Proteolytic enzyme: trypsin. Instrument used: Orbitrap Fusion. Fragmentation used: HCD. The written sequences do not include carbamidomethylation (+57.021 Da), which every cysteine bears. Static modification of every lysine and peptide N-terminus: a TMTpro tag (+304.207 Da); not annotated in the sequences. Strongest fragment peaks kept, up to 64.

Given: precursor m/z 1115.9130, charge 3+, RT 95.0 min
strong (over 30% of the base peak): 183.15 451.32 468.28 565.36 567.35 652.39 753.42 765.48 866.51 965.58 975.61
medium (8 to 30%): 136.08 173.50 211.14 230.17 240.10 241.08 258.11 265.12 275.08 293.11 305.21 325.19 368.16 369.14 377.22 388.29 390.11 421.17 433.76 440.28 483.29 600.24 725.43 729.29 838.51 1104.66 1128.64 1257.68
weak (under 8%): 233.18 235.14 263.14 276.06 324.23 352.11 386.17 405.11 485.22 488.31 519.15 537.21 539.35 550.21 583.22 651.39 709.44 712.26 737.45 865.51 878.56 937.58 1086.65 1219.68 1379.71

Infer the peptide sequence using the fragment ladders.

The precursor appears at m/z 1115.9130 with charge 3+; its neutral mass is 3344.717 Da.

y series (read from the C-terminus; start 19.018, water plus a proton):
y1 451.32: +432.30 = K(+304.21)
y2 565.36: +114.04 = N
y3 652.39: +87.03 = S
y4 765.48: +113.09 = L/I
y5 878.56: +113.08 = L/I
y6 975.61: +97.05 = P
y7 1104.66: +129.05 = E
y8 1219.68: +115.02 = D
y9 1379.71: +160.03 = C(+57.02)
Gap between the last y ion and the whole peptide (MH+): 1966.01 = an unresolved gap

The b series goes from the N-terminus, and its starting value is a proton (1.007):
b1 468.28: +467.27 = Y with the terminal +304.21
b2 567.35: +99.07 = V
b3 753.42: +186.07 = W
b4 866.51: +113.09 = L/I
b5 965.58: +99.07 = V
b6 1128.64: +163.06 = Y
b7 1257.68: +129.04 = E

From b 1257.68, y 1379.71 and the neutral mass: 709.34 = an unresolved gap

Sequence with mass gaps: YVWLVYE<709.34>CDEPLLSNK. L is written for L/I.

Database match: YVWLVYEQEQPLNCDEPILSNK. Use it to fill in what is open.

The gap of 709.34 is QEQPLN, calculated 709.340.
Its calculated mass is 3344.725 Da, and the precursor gives 3344.717.

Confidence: near certain, 99%
Assigned peaks: 136.08 is immonium Y, 183.15 is internal PL-CO, 211.14 is internal PL, 235.14 is internal VY-CO, 240.10 is internal EQ-H2O, 258.11 is internal EQ, 263.14 is internal VY, 265.12 is internal YE-CO, 275.08 is internal NC, 276.06 is internal CD, 293.11 is internal YE, 305.21 is tag ion, 324.23 is internal PIL, 325.19 is internal PLN, 368.16 is internal QEQ-H2O, 386.17 is internal QEQ, 390.11 is internal NCD, 405.11 is internal CDE, 421.17 is internal YEQ, 440.28 is a1+, 451.32 is y1+, 468.28 is b1+, 485.22 is internal PLNC, 488.31 is y6++, 519.15 is internal NCDE, 539.35 is a2+, 550.21 is internal YEQE, 565.36 is y2+, 567.35 is b2+, 600.24 is internal PLNCD, 652.39 is y3+, 725.43 is a3+, 729.29 is internal PLNCDE, 753.42 is b3+, 765.48 is y4+, 838.51 is a4+, 866.51 is b4+, 878.56 is y5+, 937.58 is a5+, 965.58 is b5+, 975.61 is y6+, 1086.65 is y7-H2O+, 1104.66 is y7+, 1128.64 is b6+, 1219.68 is y8+, 1257.68 is b7+, 1379.71 is y9+